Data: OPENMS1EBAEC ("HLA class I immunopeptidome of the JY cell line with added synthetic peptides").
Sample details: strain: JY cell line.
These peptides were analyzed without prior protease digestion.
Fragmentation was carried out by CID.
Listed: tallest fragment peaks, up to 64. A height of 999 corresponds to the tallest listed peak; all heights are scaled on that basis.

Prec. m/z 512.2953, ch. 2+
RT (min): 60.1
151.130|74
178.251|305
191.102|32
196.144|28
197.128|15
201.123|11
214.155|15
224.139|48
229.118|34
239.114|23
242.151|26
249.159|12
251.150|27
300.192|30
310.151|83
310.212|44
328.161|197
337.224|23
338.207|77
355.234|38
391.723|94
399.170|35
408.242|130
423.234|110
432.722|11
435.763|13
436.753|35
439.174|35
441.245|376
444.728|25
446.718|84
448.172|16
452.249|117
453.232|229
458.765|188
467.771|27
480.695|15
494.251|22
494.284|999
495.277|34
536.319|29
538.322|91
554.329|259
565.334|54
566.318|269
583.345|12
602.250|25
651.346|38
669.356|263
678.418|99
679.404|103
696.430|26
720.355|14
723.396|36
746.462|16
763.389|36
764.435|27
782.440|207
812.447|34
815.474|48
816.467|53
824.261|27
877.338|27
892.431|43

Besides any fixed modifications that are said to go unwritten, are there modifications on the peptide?
The answer is no.

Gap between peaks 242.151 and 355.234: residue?
The spacing comes out at 113.083. That corresponds to leucine or isoleucine (L/I), residue mass 113.084.

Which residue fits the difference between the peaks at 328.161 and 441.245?
The gap is 113.084, which matches leucine or isoleucine (L/I), residue mass 113.084.

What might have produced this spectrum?
QLIDIIHTA (near certain)

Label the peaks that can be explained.
441.25 -> y4, 566.32 -> b5-NH3, 669.36 -> y6, 554.33 -> y5, 453.23 -> b4-NH3, 782.44 -> y7, 328.16 -> y3, 458.77 -> b8-H2O^2+, 408.24 -> b7-H2O^2+, 452.25 -> b4-H2O, 423.23 -> y4-H2O, 679.40 -> b6-NH3, 678.42 -> b6-H2O, 391.72 -> y7^2+, 310.15 -> y3-H2O, 338.21 -> b3-NH3, 565.33 -> b5-H2O, 816.47 -> b7-NH3, 224.14 -> b2-H2O, 815.47 -> b7-H2O, 651.35 -> y6-H2O, 355.23 -> b3, 229.12 -> int. ID, 191.10 -> y2, 536.32 -> y5-H2O, 764.44 -> y7-H2O, 467.77 -> b8^2+, 251.15 -> int. IH, 242.15 -> b2, 696.43 -> b6, 337.22 -> b3-H2O, 239.11 -> int. HT, 214.16 -> a2, 583.35 -> b5, 201.12 -> int. ID-CO

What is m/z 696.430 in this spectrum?
The peak at m/z 696.430 is assigned to b6, which represents the first 6 residues (QLIDII), charge 1+.

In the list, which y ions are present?
y2, y3, y4, y5, y6 and y7.

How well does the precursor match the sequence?
The m/z should be 512.2953 in theory, so the error is 0.0 ppm.

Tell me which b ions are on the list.
b2, b3, b5, b6 and b8.